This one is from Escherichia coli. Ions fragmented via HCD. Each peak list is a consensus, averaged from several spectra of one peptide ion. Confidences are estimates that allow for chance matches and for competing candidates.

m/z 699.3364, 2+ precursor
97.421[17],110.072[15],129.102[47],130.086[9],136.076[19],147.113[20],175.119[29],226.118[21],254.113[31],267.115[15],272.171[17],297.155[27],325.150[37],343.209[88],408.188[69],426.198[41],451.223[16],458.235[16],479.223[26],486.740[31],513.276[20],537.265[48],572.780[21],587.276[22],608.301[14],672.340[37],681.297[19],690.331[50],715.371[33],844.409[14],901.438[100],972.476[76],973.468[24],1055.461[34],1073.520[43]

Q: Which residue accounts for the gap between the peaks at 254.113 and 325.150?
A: Gap: 71.037 | Match: alanine (A) | Residue mass: 71.037

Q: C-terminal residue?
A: R, that is, arginine.

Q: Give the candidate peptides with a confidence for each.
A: E(-18.01)AAATAGEKEDAPR
Assignment confidence: high
Lower-ranked matches: none in contention

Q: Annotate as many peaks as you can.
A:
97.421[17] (none),110.072[15] (none),129.102[47] (none),130.086[9] (none),136.076[19] (none),147.113[20] (none),175.119[29] (y1+),226.118[21] (a3+),254.113[31] (b3+),267.115[15] (none),272.171[17] (y2+),297.155[27] (a4+),325.150[37] (b4+),343.209[88] (y3+),408.188[69] (b5-H2O+),426.198[41] (b5+),451.223[16] (y8++),458.235[16] (y4+),479.223[26] (b6-H2O+),486.740[31] (y9++),513.276[20] (none),537.265[48] (y10++),572.780[21] (y11++),587.276[22] (y5+),608.301[14] (y12++),672.340[37] (none),681.297[19] (none),690.331[50] (parent-H2O++),715.371[33] (y6+),844.409[14] (y7+),901.438[100] (y8+),972.476[76] (y9+),973.468[24] (y9+ M+1),1055.461[34] (b11+),1073.520[43] (y10+)

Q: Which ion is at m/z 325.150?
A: Peak at m/z 325.150, assigned b4+: the first 4 residues (EAAA), charge 1+.